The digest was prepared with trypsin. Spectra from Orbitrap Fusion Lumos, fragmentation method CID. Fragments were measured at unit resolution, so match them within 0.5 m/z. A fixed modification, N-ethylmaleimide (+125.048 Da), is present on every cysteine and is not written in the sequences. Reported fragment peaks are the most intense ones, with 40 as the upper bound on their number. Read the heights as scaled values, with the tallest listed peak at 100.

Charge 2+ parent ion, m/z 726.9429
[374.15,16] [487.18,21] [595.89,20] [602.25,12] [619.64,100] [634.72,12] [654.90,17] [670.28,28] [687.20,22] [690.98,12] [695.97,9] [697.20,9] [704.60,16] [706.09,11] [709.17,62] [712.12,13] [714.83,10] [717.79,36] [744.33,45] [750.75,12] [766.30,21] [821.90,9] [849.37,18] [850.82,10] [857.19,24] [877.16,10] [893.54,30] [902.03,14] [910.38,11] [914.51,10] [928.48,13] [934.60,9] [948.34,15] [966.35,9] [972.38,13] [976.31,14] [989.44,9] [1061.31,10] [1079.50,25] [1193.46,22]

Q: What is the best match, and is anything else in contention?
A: ITPAAAALGTVLNLK
How sure: almost certain

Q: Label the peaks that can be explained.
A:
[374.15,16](y3+) [487.18,21](y4+) [595.89,20](?) [602.25,12](?) [619.64,100](y13++) [634.72,12](?) [654.90,17](?) [670.28,28](y6-NH3+ or y14++) [687.20,22](y6+) [690.98,12](?) [695.97,9](?) [697.20,9](?) [704.60,16](?) [706.09,11](?) [709.17,62](b8+) [712.12,13](?) [714.83,10](?) [717.79,36](p-H2O++) [744.33,45](y7+) [750.75,12](?) [766.30,21](b9+) [821.90,9](?) [849.37,18](b10-H2O+) [850.82,10](?) [857.19,24](?) [877.16,10](?) [893.54,30](?) [902.03,14](?) [910.38,11](?) [914.51,10](?) [928.48,13](y9+) [934.60,9](?) [948.34,15](b11-H2O+) [966.35,9](b11+) [972.38,13](?) [976.31,14](?) [989.44,9](?) [1061.31,10](?) [1079.50,25](b12+) [1193.46,22](b13+)